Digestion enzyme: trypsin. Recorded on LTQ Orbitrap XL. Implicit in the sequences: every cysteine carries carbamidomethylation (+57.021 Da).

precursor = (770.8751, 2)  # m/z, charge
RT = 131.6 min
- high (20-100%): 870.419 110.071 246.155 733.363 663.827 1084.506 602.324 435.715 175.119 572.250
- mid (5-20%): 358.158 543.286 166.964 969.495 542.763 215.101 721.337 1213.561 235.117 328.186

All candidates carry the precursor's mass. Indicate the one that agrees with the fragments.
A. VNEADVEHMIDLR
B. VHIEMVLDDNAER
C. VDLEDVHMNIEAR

Answer: C, VDLEDVHMNIEAR.

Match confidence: secure, 99%
Labelled peaks:
* 110.071 = H immonium
* 175.119 = y(1)
* 215.101 = b(2)
* 246.155 = y(2)
* 328.186 = b(3)
* 358.158 = int. DLE
* 435.715 = y(7)(2+)
* 542.763 = y(9)(2+)
* 572.250 = b(5)
* 602.324 = y(5)
* 663.827 = y(11)(2+)
* 721.337 = y(12)(2+)
* 733.363 = y(6)
* 870.419 = y(7)
* 969.495 = y(8)
* 1084.506 = y(9)
* 1213.561 = y(10)